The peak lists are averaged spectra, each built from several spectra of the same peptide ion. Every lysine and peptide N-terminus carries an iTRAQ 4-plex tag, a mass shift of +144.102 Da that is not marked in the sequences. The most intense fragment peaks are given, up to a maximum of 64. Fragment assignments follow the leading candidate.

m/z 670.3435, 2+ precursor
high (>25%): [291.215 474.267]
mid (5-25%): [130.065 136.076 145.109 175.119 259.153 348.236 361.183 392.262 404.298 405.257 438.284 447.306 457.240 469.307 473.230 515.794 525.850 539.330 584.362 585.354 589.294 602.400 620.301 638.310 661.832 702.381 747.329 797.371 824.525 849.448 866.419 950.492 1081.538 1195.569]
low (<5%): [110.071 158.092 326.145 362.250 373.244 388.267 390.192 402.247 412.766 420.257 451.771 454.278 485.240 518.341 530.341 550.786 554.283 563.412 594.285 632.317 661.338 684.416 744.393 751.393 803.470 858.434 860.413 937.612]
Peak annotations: 175.119 [y1 +R] | 361.183 [y3 +GE] | 474.267 [y4 +L] | 589.294 [y5 +D] | 702.381 [y6 +L] | 849.448 [y7 +F] | 950.492 [y8 +T] | 1081.538 [y9 +M] | 259.153 [b1 +N] | 390.192 [b2 +M] | 638.310 [b4 +TF] | 751.393 [b5 +L] | 866.419 [b6 +D] | 158.092 [y1-17] | 457.240 [y4-17] | 473.230 [b3-18] | 620.301 [b4-18] | 661.338 [precursor-18^2] | 661.832 [precursor-17^2] | 145.109 [tag ion]
Top candidate: NMTFLDLGER
Confidence: 99%
Competing matches: none found
PTMs: only the fixed ones
Chemical formula: C55[13C]3H94N15[15N]O18S
Monoisotopic mass: 1338.6724 Da
Intensity explained: 49%
Cleavages seen: 8 of 9
Residues the ladder does not order: G8-E9

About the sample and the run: Taxon: Plasmodium falciparum. How were the ions fragmented? By HCD.